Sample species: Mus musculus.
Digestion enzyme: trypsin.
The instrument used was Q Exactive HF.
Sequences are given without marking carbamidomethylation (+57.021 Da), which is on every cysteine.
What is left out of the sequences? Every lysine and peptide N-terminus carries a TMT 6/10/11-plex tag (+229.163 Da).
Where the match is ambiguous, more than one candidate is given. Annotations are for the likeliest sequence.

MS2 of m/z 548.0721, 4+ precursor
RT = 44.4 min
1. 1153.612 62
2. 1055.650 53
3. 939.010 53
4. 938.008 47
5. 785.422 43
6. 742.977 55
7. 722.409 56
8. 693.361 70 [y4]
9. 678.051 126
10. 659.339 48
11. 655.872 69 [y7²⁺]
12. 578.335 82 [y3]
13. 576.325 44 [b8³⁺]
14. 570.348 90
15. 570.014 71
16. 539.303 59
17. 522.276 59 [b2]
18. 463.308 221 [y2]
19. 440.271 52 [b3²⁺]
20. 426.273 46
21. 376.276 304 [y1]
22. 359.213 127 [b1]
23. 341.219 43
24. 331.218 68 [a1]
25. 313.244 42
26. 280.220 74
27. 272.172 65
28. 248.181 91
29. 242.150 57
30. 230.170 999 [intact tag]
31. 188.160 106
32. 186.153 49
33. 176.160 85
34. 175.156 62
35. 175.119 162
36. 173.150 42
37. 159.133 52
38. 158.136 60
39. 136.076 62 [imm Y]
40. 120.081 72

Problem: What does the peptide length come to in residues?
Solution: A total of 10 residues.

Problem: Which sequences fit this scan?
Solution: EYKPYKDDSK
Certainty: 0.99